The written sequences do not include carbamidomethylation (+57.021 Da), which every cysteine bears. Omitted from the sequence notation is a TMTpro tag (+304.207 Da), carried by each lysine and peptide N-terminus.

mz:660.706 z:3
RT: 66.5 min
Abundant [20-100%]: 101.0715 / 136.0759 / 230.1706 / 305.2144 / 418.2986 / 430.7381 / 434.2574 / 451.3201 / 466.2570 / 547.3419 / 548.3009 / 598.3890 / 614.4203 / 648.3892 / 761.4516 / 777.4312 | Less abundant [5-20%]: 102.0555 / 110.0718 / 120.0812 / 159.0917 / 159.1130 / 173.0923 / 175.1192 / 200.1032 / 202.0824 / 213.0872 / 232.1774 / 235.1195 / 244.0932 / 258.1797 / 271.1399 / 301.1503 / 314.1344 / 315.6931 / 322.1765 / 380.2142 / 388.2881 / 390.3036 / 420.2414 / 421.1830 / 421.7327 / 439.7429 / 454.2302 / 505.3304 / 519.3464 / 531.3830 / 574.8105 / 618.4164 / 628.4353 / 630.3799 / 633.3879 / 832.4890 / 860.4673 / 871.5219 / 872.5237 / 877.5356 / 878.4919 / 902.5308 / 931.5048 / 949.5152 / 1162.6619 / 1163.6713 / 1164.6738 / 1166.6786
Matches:
1) ELTETAQAAYFK (0.99)
Modified residues: only the fixed ones | Chemical formula: C78[13C]14H144N16[15N]4O27 | Bond coverage: 9 of 11 | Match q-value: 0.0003 | Observed mass: 1979.096 Da
Peak assignments: y1 +K = 451.3201, y2 +F = 598.3890, y3 +Y = 761.4516, y4 +A = 832.4890, b1 +E = 434.2574, b2 +L = 547.3419, b3 +T = 648.3892, b4 +E = 777.4312, b6 +TA = 949.5152, b3-H2O = 630.3799, b5-H2O = 860.4673, b6-H2O = 931.5048, a2 = 519.3464, int(TA) = 173.0923, int(AQ) = 200.1032, int(AQA) = 271.1399, int(TAQ) = 301.1503, imm(Q) = 101.0715, imm(E) = 102.0555, imm(F) = 120.0812, imm(Y) = 136.0759, whole tag = 305.2144

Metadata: organism=Arabidopsis thaliana. Protease: trypsin. Run on Q Exactive HF, fragmented with HCD.